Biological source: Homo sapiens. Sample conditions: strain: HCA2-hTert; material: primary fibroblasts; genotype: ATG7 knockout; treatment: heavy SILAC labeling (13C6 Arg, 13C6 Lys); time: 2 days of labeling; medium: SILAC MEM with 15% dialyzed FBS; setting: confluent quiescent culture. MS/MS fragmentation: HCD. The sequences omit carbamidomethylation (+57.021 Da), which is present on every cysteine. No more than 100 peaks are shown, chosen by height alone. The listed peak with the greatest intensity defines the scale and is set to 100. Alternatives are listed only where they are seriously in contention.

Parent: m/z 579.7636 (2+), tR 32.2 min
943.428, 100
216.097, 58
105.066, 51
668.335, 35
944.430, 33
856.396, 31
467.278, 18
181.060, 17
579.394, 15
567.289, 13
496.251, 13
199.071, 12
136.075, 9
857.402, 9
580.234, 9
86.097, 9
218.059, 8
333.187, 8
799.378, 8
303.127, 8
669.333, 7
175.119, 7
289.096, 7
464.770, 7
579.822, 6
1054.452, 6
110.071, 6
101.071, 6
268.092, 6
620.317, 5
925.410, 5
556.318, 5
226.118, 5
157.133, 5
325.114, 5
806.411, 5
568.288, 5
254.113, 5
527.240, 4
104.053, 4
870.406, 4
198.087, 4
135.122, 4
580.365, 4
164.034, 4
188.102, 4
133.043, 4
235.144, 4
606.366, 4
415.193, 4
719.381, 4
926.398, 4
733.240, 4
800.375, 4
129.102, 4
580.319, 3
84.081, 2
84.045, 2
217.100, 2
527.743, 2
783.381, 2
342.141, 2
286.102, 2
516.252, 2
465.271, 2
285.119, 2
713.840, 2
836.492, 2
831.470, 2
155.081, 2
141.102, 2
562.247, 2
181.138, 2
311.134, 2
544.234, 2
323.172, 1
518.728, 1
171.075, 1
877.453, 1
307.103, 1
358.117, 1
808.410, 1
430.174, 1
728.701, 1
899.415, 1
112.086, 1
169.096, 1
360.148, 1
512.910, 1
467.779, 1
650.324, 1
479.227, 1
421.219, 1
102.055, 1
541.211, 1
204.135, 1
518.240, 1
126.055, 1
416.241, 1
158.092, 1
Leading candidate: SQSGMTAYGTR
Chance of being right: 99%
Mods: none; Elemental formula: C46H75N15O18S; Calculated mass: 1157.5135 Da; Precursor mass error: -0.8 ppm; Intensity explained: 59%; Cleavages seen: 8 of 10; Organism: Homo sapiens; Observed mass: 1157.513 Da; Stretches of unproven order: S1-Q2, G9-T10
Marked peaks:
- 175.119: y1
- 333.187: y3
- 496.251: y4
- 567.289: y5
- 668.335: y6
- 799.378: y7
- 856.396: y8
- 943.428: y9
- 216.097: b2
- 303.127: b3
- 360.148: b4
- 158.092: y1-NH3
- 479.227: y4-NH3
- 650.324: y6-H2O
- 925.410: y9-H2O
- 926.398: y9-NH3
- 1054.452: y10-NH3
- 527.240: y10-H2O^2
- 198.087: b2-H2O
- 199.071: b2-NH3
- 285.119: b3-H2O
- 286.102: b3-NH3
- 342.141: b4-H2O
- 188.102: a2
- 84.045: Q-NH3 immonium
- 101.071: Q immonium
- 104.053: M immonium
- 112.086: R-NH3 immonium
- 136.075: Y immonium
- 217.100: b2 iso1
- 527.743: y10-H2O^2 iso1
- 568.288: y5 iso1
- 669.333: y6 iso1
- 800.375: y7 iso1
- 857.402: y8 iso1
- 944.430: y9 iso1